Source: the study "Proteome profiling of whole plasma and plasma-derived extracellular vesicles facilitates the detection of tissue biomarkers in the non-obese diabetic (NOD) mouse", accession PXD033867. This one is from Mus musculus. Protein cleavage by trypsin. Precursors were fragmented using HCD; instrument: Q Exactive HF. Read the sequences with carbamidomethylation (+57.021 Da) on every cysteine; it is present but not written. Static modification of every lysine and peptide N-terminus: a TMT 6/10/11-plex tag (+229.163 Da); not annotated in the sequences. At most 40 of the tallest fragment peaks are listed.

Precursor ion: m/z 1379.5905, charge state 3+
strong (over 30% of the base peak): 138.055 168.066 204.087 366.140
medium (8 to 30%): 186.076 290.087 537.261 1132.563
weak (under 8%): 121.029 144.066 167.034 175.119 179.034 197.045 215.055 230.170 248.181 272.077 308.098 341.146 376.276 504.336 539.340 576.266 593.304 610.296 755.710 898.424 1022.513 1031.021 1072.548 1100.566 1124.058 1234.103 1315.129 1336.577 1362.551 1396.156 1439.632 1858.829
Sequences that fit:
#1 LTEFTHN(HexNAc4Hex4NeuGc2)STM(ox)DYK picked at isotope +1 - 90%
Explained intensity: 82%
Bond coverage: 3 of 12
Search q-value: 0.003
Protein match: Complement factor H (Cfh, P06909)
Residues: 767-779
Organism: Mus musculus
Measured neutral mass: 4135.750 Da (M+1 peak)
Residues whose order the peaks leave open: L1-N7, S8-D11
Annotation: 138.055 oxonium HexNAc fragment, 144.066 oxonium HexNAc fragment, 168.066 oxonium HexNAc-2H2O, 186.076 oxonium HexNAc-H2O, 204.087 oxonium HexNAc, 230.170 intact tag, 290.087 oxonium NeuGc-H2O, 308.098 oxonium NeuGc, 366.140 oxonium HexHexNAc, 376.276 y1+, 539.340 y2+, 1031.021 Y0++, 1072.548 b7+, 1132.563 Y1++, 1234.103 Y2++, 1315.129 Y3++, 1396.156 Y4++